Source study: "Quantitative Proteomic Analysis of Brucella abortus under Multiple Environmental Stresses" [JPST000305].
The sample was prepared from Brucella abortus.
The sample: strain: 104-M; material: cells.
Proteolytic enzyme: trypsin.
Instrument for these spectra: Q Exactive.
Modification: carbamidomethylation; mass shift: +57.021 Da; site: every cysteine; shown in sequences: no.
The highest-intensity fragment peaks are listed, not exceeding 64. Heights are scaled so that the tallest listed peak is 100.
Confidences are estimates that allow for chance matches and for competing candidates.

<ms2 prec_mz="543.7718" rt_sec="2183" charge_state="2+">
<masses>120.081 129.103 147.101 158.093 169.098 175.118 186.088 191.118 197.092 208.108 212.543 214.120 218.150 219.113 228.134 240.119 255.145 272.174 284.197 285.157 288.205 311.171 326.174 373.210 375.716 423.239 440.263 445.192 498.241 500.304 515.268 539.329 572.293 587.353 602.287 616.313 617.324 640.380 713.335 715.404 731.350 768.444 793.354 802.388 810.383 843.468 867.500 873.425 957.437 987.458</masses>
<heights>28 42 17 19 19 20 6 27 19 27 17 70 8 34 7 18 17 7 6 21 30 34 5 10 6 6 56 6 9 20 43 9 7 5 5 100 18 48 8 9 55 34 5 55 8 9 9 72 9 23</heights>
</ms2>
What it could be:
1) VNAADTPWGR (confidence 99%)
Mods: none | Formula: C47H71N15O15 | Mass error: +3.3 ppm | Cleavages seen: 5 of 9 | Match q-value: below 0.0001 | Protein: Citrate lyase beta chain (BruAb2_0351, Q579A2) | Location: 71-80 | Taxon: Brucella abortus | Measured neutral mass: 1085.529 Da | Order not shown by the fragments: D5-G9
Peak identities: y1 +R = 175.118; y6 = 731.350; y7 +A = 802.388; y8 +A = 873.425; y9 +N = 987.458; b2 +VN = 214.120; b3 +A = 285.157; y1-NH3 = 158.093; y6-H2O = 713.335; b2-NH3 = 197.092; internal-NA = 186.088
Likely co-fragmented peptide: AFVQTVPAPR [z=2] - b2 = 219.113; y2 = 272.174; y4 = 440.263; y5 = 539.329; y6 = 640.380; y7 = 768.444